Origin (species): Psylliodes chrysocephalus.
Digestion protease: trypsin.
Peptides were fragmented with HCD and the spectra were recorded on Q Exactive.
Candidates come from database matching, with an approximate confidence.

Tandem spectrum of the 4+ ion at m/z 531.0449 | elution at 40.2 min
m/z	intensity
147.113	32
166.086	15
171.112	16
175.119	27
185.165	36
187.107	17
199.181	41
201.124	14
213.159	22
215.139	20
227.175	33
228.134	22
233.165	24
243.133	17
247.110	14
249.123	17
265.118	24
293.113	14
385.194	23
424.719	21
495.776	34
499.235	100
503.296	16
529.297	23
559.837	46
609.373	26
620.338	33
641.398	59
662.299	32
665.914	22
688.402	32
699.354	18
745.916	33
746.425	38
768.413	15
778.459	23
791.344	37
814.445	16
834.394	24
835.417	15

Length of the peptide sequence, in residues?
Its length is 18 residues.

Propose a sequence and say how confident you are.
RNNNYELVLNIHPGQIVK
Chance of being right: 99%
Close rivals: none

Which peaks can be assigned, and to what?
499.235 b4 | 641.398 y6 | 559.837 y10^2 | 791.344 b6 | 662.299 b5 | 147.113 y1 | 609.373 y11^2 | 778.459 y7 | 385.194 b3 | 665.914 y12^2 | 503.296 y9^2

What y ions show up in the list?
y1, y6, y7, y9, y10, y11 and y12.

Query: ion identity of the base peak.
m/z 499.235 = b4; the first 4 residues (RNNN), charge 1+.